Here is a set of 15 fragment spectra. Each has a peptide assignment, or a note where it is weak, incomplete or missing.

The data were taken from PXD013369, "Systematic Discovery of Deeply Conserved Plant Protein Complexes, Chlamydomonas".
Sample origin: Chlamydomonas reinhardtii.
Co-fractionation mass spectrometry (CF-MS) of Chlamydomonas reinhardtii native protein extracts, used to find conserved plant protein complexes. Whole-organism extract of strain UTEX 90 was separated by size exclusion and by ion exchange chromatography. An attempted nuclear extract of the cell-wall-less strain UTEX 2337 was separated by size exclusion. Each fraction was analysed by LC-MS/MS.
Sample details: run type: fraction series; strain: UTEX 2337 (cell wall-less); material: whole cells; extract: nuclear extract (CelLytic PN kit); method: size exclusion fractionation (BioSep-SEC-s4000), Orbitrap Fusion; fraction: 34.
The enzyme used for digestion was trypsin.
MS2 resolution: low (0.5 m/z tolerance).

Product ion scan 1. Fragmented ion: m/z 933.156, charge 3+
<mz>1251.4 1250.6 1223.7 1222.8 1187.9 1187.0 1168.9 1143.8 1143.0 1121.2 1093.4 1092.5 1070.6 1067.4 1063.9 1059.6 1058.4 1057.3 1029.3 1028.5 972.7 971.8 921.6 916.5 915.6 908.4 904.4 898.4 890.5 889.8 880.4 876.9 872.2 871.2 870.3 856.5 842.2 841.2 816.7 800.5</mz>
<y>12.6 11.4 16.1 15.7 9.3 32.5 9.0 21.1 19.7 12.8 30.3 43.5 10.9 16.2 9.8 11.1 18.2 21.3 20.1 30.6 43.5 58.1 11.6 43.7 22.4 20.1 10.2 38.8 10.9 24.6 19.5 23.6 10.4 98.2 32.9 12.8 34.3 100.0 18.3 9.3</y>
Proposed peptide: AVQQSTGAIAMGPVM[Oxidation]QGLLKPVNDLSR, high
Modified residues: oxidation on M15
Protein match: Phosphate acetyltransferase (CHLRE_17g699000v5, A0A2K3CNT9)
Stretches of unproven order: A1-Q3, Q4-S5, A10-K20, P21-R27
Ion assignments: y7 (800.5), y18^2 (971.8), y19^2 (1028.5), y20^2 (1063.9), y21^2 (1092.5), y22^2 (1143.0), y24^2 (1250.6), b9 (856.5)

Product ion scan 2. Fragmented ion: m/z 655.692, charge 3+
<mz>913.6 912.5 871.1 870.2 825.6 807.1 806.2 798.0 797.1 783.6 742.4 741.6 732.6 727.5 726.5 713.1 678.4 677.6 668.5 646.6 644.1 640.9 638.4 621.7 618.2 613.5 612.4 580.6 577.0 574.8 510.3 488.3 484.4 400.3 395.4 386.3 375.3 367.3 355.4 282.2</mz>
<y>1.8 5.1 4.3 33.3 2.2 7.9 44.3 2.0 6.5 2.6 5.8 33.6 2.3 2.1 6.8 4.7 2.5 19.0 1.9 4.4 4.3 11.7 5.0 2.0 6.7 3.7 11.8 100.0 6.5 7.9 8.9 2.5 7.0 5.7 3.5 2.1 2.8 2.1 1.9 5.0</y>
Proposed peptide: LIKEGAPGTSVSVNPDKPR, very high
Modified residues: none
Protein match: Selenoprotein H (CHLRE_02g120301v5, A0A2K3E3M3)
Stretches of unproven order: A6-V11, N14-D16, K17-R19
Ion assignments: y3 (400.3), y6 (726.5), y7 (825.6), y8 (912.5), y14^2 (713.1), y15^2 (741.6), y16^2 (806.2), y17^2 (870.2), y17^3 (580.6), b3 (355.4), b4 (484.4), b16^2 (783.6), y5 or b6 (612.4), y13^2 or b14^2 (677.6), y6+i (727.5), y8+i (913.6)

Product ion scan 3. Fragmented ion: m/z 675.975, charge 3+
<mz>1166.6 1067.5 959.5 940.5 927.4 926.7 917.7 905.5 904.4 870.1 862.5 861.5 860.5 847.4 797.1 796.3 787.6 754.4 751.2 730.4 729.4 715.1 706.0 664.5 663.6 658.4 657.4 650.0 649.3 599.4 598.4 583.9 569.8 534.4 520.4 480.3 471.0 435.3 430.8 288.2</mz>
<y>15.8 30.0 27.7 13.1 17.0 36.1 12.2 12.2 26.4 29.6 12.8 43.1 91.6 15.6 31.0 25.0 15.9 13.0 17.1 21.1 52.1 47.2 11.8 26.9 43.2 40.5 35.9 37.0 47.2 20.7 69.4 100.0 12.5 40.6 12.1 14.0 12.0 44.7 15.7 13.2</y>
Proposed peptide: RDDMESLGYVMMYFLR, very high
Modified residues: none
Stretches of unproven order: R1-L7
Ion assignments: y2 (288.2), y3 (435.3), y4 (598.4), y5 (729.4), y6 (860.5), y6^2 (430.8), y7 (959.5), y7^2 (480.3), b7 (847.4), b8 (904.4), b9 (1067.5), b9^2 (534.4), b10 (1166.6), b10^2 (583.9), b11^2 (649.3), b12^2 (715.1), b13^2 (796.3), b14^2 (870.1), b15^2 (926.7), b12-18^2 (706.0), b13-18^2 (787.6), y4+i (599.4), y5+i (730.4), y6+i (861.5), b8+i (905.5)

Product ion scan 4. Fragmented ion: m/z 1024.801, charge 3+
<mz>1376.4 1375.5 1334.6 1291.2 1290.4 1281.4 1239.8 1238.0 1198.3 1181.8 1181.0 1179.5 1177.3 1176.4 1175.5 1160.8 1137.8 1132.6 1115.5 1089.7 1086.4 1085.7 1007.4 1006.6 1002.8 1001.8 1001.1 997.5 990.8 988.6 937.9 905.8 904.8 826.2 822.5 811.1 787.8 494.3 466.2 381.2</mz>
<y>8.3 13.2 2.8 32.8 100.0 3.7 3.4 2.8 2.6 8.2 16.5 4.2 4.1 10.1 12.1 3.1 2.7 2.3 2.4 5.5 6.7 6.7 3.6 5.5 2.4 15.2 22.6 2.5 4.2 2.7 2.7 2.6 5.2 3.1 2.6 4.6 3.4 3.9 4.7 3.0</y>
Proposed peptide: YC[Carbamidomethyl]GIPSSNVDGDMKC[Carbamidomethyl]DLAGPLSSLPAGYK, high
Modified residues: carbamidomethylation on C2 and carbamidomethylation on C15
Protein match: Uncharacterized protein (CHLRE_09g406600v5, A8J7S1)
Stretches of unproven order: Y1-C2, P5-S6, S7-D10, G11-A18, G19-L21, S22-K29
Ion assignments: y8 (822.5), y11 (1089.7), y19^2 (990.8), y23^2 (1198.3), y25^2 (1290.4), y27^2 (1375.5), b3 (381.2), b4 (494.3), b11-18 (1132.6), a4 (466.2)

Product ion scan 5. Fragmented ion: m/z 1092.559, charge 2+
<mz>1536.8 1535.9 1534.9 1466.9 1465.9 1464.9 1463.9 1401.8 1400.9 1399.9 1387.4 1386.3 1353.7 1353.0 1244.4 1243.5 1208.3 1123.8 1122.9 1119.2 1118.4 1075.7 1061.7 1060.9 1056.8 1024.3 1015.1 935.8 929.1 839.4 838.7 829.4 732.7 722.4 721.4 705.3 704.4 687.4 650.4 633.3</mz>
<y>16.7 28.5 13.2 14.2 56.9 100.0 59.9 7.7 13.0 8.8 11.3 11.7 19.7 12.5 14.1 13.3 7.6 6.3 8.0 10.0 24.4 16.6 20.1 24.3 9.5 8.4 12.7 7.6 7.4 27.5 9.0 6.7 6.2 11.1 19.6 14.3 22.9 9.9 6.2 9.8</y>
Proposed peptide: GPPNANVAPPGPYM[Oxidation]IFLLSGR, low
Ion assignments: y13 (1463.9), y13^2 (732.7), y14 (1534.9), b7 (650.4), b8 (721.4), y8-17 (935.8), b7-17 (633.3), b8-17 (704.4), a15 (1464.9), b8+i (722.4)

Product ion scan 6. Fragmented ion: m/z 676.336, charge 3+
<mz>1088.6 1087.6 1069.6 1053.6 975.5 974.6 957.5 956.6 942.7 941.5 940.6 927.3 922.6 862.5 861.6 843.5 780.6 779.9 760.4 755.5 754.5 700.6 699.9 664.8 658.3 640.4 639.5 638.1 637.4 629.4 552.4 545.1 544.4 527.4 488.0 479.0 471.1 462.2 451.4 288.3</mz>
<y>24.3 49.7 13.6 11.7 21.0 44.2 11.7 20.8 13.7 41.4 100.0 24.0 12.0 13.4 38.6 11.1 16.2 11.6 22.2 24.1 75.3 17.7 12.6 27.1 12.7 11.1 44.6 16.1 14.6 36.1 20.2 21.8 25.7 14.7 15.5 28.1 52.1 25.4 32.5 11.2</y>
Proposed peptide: AASWNVMTLIWDSTYLR, very high
Modified residues: none
Protein match: GH16 domain-containing protein (CHLRE_02g115950v5, A0A2K3E3A1)
Stretches of unproven order: A1-V6, T8-L9
Ion assignments: y2 (288.3), y3 (451.4), y4 (552.4), y5 (639.5), y6 (754.5), y7 (940.6), y7^2 (471.1), y8 (1053.6), y8^2 (527.4), y11^2 (699.9), b6 (629.4), b7 (760.4), b9 (974.6), b9^2 (488.0), b10 (1087.6), b10^2 (544.4), b11^2 (637.4), b16^2 (927.3), y7-18 (922.6), b8-18 (843.5), b9-18 (956.6), b9-18^2 (479.0), b15-18^2 or b8 (861.6), y5+i (640.4), y6+i (755.5), y7+i (941.5), b9-18+i (957.5), b9+i (975.5), b10+i (1088.6)

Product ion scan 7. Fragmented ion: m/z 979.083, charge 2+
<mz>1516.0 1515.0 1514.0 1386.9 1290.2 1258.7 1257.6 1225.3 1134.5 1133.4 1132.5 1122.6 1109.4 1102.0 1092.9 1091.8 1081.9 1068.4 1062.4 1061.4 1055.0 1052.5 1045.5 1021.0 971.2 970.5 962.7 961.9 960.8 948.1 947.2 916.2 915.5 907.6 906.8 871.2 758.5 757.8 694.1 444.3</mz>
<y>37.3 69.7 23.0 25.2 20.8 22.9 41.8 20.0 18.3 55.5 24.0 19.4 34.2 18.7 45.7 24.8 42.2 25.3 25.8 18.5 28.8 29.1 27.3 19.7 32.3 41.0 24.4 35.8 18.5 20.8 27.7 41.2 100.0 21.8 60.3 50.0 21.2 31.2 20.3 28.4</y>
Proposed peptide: RPEPVKKPEPVKKPEAK, moderate
Ion assignments: y4 (444.3), y10 (1122.6), b9 (1061.4), b11 (1257.6), b13 (1514.0), precursor-18^2 (970.5), b11+i (1258.7)

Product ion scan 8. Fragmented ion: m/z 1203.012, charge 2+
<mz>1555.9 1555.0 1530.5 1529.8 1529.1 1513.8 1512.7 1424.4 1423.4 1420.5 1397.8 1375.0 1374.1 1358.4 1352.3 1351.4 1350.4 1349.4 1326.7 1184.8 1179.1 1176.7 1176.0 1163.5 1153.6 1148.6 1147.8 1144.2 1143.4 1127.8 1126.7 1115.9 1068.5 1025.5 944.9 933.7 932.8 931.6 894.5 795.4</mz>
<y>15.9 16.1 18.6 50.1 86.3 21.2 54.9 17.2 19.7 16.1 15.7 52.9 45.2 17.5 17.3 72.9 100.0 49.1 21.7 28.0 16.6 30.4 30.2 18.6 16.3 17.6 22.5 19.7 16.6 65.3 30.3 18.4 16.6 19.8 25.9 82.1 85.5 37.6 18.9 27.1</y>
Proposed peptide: C[Carbamidomethyl]TDQSTSIDASLTMVMGDDMVK, high
Modified residues: carbamidomethylation on C1
Protein match: Glyceraldehyde-3-phosphate dehydrogenase A, chloroplastic (GAPA, P50362)
Stretches of unproven order: C1-I8, S11-L12, M16-K22
Ion assignments: y7 (795.4), y8 (894.5), y9 (1025.5), y10 (1126.7), y12 (1326.7), y13 (1397.8), y14 (1512.7), y14+i (1513.8)

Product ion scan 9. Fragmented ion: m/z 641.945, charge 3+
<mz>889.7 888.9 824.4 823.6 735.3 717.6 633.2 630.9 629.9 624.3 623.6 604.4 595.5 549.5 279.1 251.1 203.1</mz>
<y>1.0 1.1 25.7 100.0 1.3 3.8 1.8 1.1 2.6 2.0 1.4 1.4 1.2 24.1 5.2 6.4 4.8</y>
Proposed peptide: FMPDIHDWFMENWR, high
Modified residues: none
Stretches of unproven order: F1-M2, P3-D4, I5-F9, M10-R14
Ion assignments: y5 (735.3), y10^2 (717.6), y12^2 (823.6), y12^3 (549.5), b2 (279.1), a2 (251.1)

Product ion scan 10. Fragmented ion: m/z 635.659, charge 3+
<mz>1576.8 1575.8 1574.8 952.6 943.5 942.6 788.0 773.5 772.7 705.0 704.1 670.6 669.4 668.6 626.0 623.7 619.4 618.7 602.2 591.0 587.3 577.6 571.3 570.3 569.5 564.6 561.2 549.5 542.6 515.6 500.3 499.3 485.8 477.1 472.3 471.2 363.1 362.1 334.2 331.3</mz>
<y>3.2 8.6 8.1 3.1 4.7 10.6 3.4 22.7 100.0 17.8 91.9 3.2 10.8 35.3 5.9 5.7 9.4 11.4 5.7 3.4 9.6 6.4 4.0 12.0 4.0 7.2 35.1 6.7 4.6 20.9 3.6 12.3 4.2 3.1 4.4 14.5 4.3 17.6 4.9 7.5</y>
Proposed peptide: [Gln->pyro-Glu]-QLHHAVVLAYGAESDRR, very high
Modified residues: cyclisation to pyroglutamate on the N-terminus
Protein match: NADPH:adrenodoxin oxidoreductase, mitochondrial (CHLRE_13g562550v5, A0A2K3CZ17)
Stretches of unproven order: Q1-L2, L8-A9, Y10-G11, A12-D15
Ion assignments: y2 (331.3), y10^2 (569.5), y11^2 (618.7), y12^2 (668.6), y13^2 (704.1), y14^2 (772.7), y14^3 (515.6), y15^3 (561.2), b3 (362.1), b4 (499.3), b5 (570.3), b9 (952.6), b11^2 (587.3), b15 (1574.8), b15^2 (788.0), b10-18^2 (549.5), a3 (334.2), a4 (471.2), b3+i (363.1), b4+i (500.3), b5+i (571.3), b15+i (1575.8)

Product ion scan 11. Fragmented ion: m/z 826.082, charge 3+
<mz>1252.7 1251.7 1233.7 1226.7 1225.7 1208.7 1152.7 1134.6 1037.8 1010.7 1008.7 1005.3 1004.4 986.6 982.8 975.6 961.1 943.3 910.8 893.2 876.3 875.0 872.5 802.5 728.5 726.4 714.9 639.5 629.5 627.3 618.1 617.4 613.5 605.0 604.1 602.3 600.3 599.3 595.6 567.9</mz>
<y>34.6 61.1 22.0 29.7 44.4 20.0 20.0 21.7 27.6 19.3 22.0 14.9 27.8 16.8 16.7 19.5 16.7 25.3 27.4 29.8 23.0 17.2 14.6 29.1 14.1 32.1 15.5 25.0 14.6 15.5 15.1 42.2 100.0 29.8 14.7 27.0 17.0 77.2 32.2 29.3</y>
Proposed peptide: VAAGADQLPEVTVPAANGSEPQQAR, high
Modified residues: none
Protein match: Uncharacterized protein (CHLRE_02g111800v5, A0A2K3E312)
Stretches of unproven order: V1-L8, P9-T12, P14-A16, G18-S19, P21-R25
Ion assignments: y5 (599.3), y6 (728.5), y8 (872.5), y9 (986.6), y12 (1225.7), y12^2 (613.5), y17^2 (876.3), b8 (726.4), b12 (1152.7), b13 (1251.7), b19^2 (875.0), b12-18 (1134.6), b12-18^2 (567.9), b13-18 (1233.7), b13-18^2 (617.4), y5+i (600.3), y12+i (1226.7), b13+i (1252.7)

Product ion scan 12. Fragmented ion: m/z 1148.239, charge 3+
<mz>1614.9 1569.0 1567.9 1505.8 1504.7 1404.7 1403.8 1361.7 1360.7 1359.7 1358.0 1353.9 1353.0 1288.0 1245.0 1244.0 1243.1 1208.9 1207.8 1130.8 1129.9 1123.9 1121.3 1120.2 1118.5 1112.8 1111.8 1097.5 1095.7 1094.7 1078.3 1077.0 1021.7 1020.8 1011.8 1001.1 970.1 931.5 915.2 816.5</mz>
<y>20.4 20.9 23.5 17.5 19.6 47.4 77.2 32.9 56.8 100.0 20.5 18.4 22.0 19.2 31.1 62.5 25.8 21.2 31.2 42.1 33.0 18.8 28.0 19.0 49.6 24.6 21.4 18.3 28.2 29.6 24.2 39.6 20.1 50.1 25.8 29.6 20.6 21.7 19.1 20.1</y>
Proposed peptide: RGLLGDAVSGGGAM[Oxidation]LNEPNLTPVLYDPLASEGSR, high
Modified residues: oxidation on M14
Protein match: Glyoxal or galactose oxidase (CHLRE_16g657200v5, A0A2K3CTA8)
Stretches of unproven order: R1-S9, G10-A13, M14-E17, P18-L20, P22-V23, P27-R34
Ion assignments: y8 (816.5), y9 (931.5), y10 (1094.7), y11 (1207.8), y13 (1403.8), y14 (1504.7), y17^2 (915.2), y25^2 (1288.0), b13 (1111.8), b17 (1614.9), b20^2 (970.1), b21^2 (1020.8), b23^2 (1118.5), b21-18^2 (1011.8), y11+i (1208.9), y13+i (1404.7), y14+i (1505.8)

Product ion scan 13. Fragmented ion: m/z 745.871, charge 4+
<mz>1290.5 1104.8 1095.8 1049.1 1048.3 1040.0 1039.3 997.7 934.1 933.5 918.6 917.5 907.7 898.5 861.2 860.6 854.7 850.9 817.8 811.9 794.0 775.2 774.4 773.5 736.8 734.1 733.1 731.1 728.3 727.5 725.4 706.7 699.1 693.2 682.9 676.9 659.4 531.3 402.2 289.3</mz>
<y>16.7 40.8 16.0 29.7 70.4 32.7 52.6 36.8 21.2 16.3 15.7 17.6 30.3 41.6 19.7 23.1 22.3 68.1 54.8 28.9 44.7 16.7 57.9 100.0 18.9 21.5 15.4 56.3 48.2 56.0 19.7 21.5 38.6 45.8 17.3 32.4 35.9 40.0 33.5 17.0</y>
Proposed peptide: GWGIVEFESPEEALHAIQTLNGAELGGR, high
Modified residues: none
Protein match: Gbp1p (GBP1, Q39568)
Stretches of unproven order: G1-I17, G22-A23, G26-R28
Ion assignments: y3 (289.3), y4 (402.2), y5 (531.3), y7 (659.4), y8 (773.5), b17^2 (933.5), b18^2 (997.7), b19^2 (1048.3), b20^2 (1104.8), b24^2 (1290.5), b19-18^2 (1039.3), b20-18^2 (1095.8), y8+i (774.4)

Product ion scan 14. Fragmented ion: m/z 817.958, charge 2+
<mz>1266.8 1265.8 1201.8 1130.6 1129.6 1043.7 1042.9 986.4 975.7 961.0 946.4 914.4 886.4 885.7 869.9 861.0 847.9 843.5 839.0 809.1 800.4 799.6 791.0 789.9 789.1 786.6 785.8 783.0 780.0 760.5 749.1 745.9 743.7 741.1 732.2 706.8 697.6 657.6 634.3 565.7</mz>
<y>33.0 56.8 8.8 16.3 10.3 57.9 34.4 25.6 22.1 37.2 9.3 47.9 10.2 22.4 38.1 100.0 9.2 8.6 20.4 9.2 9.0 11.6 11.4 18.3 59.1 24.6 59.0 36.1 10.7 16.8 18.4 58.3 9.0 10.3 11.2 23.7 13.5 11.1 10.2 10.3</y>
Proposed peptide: GALKPVFSSIEIM[Oxidation]VK, high
Modified residues: oxidation on M13
Protein match: Pherophorin domain-containing protein (CHLRE_06g263700v5, A0A2K3DMU5)
Stretches of unproven order: G1-L3, P5-E11, I12-K15
Ion assignments: y11 (1265.8), y12^2 (697.6), b11 (1129.6), precursor-18^2 (809.1), y11+i (1266.8)

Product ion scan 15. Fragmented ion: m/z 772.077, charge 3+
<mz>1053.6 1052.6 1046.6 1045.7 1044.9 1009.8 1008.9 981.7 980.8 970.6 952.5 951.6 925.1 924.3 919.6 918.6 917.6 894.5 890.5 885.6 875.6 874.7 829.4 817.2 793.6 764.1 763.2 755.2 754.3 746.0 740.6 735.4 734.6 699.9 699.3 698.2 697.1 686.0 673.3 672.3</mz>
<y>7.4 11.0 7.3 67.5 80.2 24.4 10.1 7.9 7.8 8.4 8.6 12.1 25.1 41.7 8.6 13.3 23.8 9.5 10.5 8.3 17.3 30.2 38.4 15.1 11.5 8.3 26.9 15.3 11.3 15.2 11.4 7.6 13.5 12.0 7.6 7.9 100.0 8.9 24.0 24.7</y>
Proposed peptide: IIAGLVDAHELAGHPSALAMATR, high
Modified residues: none
Protein match: Uncharacterized protein (CHLRE_03g163050v5, A0A2K3DWJ1)
Stretches of unproven order: A8-H9, E10-H14, P15-R23
Ion assignments: y9 (917.6), y16^2 (817.2), y17^2 (874.7), y18^2 (924.3), y19^2 (980.8), y20^2 (1008.9), y21^2 (1044.9), y21^3 (697.1), b9 (890.5), y9+i (918.6)